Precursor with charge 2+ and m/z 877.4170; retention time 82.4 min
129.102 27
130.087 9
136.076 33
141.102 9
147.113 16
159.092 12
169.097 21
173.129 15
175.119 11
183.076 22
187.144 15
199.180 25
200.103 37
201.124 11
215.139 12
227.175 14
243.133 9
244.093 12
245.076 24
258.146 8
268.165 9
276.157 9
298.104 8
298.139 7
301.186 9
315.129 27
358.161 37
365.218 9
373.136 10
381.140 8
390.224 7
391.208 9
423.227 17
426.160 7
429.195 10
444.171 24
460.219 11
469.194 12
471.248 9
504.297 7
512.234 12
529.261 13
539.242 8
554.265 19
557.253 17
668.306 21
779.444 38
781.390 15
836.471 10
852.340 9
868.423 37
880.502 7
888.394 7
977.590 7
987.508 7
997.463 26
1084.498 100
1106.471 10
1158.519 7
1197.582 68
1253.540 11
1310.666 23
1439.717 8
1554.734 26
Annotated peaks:
- 129.10: y(1)-H2O
- 130.09: y(1)-NH3
- 147.11: y(1)
- 173.13: int. LS-CO
- 183.08: b(2)-NH3
- 199.18: int. LL-CO
- 200.10: b(2)
- 201.12: int. LS
- 215.14: int. EL-CO
- 227.18: int. LL
- 243.13: int. EL
- 244.09: int. QD
- 245.08: int. DE
- 258.15: y(2)-H2O
- 276.16: y(2)
- 298.10: b(3)-NH3
- 315.13: b(3)
- 358.16: int. DEL
- 373.14: int. QDE
- 423.23: y(3)
- 426.16: b(4)-H2O
- 444.17: b(4)
- 471.25: int. DELL
- 529.26: a(5)
- 539.24: b(5)-H2O
- 554.27: y(4)
- 557.25: b(5)
- 668.31: y(5)
- 781.39: y(6)
- 868.42: y(7)
- 997.46: y(8)
- 1084.50: y(9)
- 1197.58: y(10)
- 1310.67: y(11)
- 1439.72: y(12)
- 1554.73: y(13)
First choice: AQDELLSESLNMFEK (confident, 99%)
Theoretical neutral mass: 1752.8240 Da
Precursor mass error: -2.6 ppm
Matched intensity: 70%
Bond coverage: 13 of 14
Neutral mass: 1752.819 Da
Order taken from the database: A1-Q2

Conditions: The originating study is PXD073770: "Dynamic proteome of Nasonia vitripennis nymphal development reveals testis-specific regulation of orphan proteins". In terms of species, the sample is from Nasonia vitripennis. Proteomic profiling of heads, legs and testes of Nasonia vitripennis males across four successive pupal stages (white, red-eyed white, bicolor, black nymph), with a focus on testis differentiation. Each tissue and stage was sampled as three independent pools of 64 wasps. Proteins were subjected to digestion with trypsin. Instrument | Q Exactive HF.